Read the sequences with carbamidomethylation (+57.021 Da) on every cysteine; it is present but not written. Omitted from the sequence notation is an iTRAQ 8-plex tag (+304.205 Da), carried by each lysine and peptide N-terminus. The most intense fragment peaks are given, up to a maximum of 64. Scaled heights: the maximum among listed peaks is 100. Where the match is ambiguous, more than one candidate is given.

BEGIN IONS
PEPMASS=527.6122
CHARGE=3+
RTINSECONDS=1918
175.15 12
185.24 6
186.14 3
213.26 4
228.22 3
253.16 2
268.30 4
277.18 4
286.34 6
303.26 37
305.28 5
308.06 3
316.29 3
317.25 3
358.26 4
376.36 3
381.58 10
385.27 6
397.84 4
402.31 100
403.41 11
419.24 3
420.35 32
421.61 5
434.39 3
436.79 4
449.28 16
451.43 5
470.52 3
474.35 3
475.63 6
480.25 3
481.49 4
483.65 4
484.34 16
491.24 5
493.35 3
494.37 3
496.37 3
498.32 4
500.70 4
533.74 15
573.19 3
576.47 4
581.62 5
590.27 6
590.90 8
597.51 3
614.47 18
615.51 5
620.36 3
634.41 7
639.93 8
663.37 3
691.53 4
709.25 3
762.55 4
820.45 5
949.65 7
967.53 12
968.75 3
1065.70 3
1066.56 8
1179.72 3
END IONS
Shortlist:
1. DVN[Deamidated]GEM[Oxidation]VLVQR, probable
Modified residues: deamidation on N3 and oxidation on M6 | Calculated mass: 1579.8183 Da | Precursor error: -2.2 ppm | Share of listed intensity explained: 63% | Cleavages seen: 9 of 10 | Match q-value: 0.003 | Source protein: DNA repair protein RAD50 (Rad50, Q9JIL8) | Residues: 88-98 | Measured neutral mass: 1579.815 Da | Order taken from the database: V2-N3
Identified fragments: y1 at 175.15 | y2 at 303.26 | y6 2+ at 381.58 | y3-NH3 at 385.27 | y3 at 402.31 | y3 isotope at 403.41 | b1 at 420.35 | y8 2+ at 474.35 | b6 2+ at 484.34 | y4-NH3 at 498.32 | b7 2+ at 533.74 | y5 at 614.47 | y5 isotope at 615.51 | b3 at 634.41 | b9 2+ at 639.93 | b4 at 691.53 | b5 at 820.45 | b6 at 967.53 | b7 at 1066.56 | b8 at 1179.72

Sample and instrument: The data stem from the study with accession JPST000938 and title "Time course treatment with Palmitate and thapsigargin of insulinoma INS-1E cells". The sample analysed here came from Rattus rattus. Experimental condition: material: INS-1E insulinoma cells; strain: INS-1E. Proteins were digested with trypsin. Setup: LTQ Orbitrap Velos, CID. Fragment masses are of low resolution, good to about 0.5 m/z.